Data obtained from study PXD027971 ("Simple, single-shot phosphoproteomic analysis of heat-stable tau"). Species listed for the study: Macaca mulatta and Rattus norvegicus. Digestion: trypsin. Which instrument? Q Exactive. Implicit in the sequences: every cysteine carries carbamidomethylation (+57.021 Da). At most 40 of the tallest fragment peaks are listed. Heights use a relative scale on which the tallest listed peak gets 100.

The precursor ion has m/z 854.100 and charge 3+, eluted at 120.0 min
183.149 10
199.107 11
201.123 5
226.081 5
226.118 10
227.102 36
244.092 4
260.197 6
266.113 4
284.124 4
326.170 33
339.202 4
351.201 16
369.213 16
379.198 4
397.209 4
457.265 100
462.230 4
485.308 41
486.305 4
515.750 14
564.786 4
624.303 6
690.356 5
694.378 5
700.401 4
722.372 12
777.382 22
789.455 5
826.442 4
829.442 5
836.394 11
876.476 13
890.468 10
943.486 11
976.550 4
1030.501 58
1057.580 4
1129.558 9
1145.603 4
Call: LSFNPTLASVNESAVSNESQPQLK
Estimated probability: 90%
Calculated mass: 2559.2817 Da
Matched intensity: 16%
Bonds covered: 7 of 23
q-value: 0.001
Observed mass: 2559.278 Da
Residues the ladder does not order: L1-S2, F3-N4, P5-S16, S19-Q20, P21-Q22, L23-K24
Labelled peaks:
y4	485.308
y8	943.486
y2	260.197
y7	829.442
b2	201.123
b4	462.230
internal PQL	339.202
y6	700.401
b8-H2O	826.442